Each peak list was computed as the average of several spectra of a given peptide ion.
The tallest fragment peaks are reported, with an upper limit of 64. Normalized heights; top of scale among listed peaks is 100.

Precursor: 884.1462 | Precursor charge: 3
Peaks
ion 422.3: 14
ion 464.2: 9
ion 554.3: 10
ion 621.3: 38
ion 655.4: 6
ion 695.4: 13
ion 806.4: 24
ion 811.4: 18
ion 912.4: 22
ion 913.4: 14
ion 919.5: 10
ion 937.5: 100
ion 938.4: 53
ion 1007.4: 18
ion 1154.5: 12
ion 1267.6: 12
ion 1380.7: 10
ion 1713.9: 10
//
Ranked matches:
#1 VGHIFEQTLQNLSFVPPLLAEGQL: very likely
Explained intensity: 72%; Species: Zea mays; Order taken from the database: V1-F5, E6-Q7, L9-N11, S13-V15, P16-L24
Assigned peaks:
554.3	b5
655.4	a6
811.4	b7
912.4	b8
913.4	b8 13C
919.5	y9-H2O
937.5	y9
938.4	y9 13C
1007.4	b9-H2O
1267.6	b11
1380.7	b12
1713.9	b15

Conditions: The sample analysed here came from Zea mays. Fragmentation type: HCD. Fragment m/z values are accurate only to about 0.5.